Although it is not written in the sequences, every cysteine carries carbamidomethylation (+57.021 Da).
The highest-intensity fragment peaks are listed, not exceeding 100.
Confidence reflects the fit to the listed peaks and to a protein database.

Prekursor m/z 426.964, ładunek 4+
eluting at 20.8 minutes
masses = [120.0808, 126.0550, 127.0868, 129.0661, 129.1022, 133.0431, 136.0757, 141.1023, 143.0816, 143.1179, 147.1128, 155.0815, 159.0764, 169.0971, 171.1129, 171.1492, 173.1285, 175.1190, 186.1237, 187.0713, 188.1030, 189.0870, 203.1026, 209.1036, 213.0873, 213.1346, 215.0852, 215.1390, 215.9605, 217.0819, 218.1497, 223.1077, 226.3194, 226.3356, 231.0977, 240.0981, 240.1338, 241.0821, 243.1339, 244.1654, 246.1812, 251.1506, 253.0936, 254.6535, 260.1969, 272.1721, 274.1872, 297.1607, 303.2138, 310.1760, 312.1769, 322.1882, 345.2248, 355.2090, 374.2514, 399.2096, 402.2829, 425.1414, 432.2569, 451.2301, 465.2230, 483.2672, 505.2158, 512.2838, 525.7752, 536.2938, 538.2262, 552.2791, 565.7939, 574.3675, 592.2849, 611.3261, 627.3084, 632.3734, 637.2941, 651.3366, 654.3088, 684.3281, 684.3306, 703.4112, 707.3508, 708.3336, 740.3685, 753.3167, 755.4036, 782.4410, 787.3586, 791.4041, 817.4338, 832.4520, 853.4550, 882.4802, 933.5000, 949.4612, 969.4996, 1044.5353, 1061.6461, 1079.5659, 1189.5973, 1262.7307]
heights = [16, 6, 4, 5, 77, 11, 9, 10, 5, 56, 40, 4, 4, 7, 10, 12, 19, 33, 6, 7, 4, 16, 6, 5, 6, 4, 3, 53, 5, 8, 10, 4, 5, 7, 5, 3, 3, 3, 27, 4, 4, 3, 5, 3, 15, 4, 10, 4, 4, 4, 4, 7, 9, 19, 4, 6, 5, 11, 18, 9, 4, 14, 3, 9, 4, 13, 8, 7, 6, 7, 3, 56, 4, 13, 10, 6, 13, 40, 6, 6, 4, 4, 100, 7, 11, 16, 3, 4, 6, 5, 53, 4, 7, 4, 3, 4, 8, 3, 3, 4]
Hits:
1. SEGKKPGIGDSGCSAVR | 90%
Modified residues: only the fixed ones
Share of listed intensity explained: 11%
Bond coverage: 7 of 16
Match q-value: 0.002
Annotated peaks: 175.12 y1 +R, 274.19 y2 +V, 345.22 y3 +A, 432.26 y4 +S, 592.28 y5 +C, 217.08 b2 +SE, 969.50 b10, 637.29 b13++ +SGC, 512.28 b5-H2O, 189.09 a2, 133.04 imm C(cam)
Likely interfering peptide: NTETEESLAKR [z=3] - 303.21 y2, 374.25 y3, 574.37 y5, 703.41 y6, 832.45 y7, 933.50 y8

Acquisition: Species: Rattus norvegicus. Sample details: strain: Brown Norway; material: visual cortex. The digest was prepared with trypsin. The peptides were measured on Orbitrap Exploris 480.